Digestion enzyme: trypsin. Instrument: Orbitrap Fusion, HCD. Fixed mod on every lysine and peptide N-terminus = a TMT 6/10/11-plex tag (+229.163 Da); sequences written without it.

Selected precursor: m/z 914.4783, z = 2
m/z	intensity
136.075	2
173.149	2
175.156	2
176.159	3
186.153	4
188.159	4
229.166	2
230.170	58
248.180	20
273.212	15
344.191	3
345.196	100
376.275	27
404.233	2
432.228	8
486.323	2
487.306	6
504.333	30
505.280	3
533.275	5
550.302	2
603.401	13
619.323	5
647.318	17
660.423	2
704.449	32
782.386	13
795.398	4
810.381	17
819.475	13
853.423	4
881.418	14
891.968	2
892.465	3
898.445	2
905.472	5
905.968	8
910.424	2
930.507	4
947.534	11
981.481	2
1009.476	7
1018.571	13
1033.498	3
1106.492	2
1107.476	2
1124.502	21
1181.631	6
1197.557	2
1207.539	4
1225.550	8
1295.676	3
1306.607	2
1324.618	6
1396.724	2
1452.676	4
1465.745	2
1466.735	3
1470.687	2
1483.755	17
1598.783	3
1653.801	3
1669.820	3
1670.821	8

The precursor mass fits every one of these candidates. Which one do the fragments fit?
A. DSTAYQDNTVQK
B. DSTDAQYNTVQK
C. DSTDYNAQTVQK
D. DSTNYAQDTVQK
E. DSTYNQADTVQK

DSTNYAQDTVQK, candidate D. How many b and y ions match? 14 for A, 14 for B, 14 for C, 22 for D and 18 for E.

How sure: 99%
Peak annotations:
y1: 376.28
y2: 504.33
y3: 603.40
y4: 704.45
y5: 819.48
y6: 947.53
y7: 1018.57
y8: 1181.63
y9: 1295.68
y10: 1396.72
y11: 1483.76
b1: 345.20
b2: 432.23
b3: 533.28
b4: 647.32
b5: 810.38
b6: 881.42
b7: 1009.48
b8: 1124.50
b9: 1225.55
b10: 1324.62
b11: 1452.68
y2-H2O: 486.32
y2-NH3: 487.31
y6-NH3: 930.51
y11-H2O: 1465.75
y11-NH3: 1466.74
b8-H2O: 1106.49
b8-NH3: 1107.48
b9-H2O: 1207.54
b10-H2O: 1306.61
a2: 404.23
a3: 505.28
a4: 619.32
a5: 782.39
a6: 853.42
a7: 981.48
a9: 1197.56
parent-H2O^2: 905.47
parent-NH3^2: 905.97
imm. Y: 136.08
tag ion: 230.17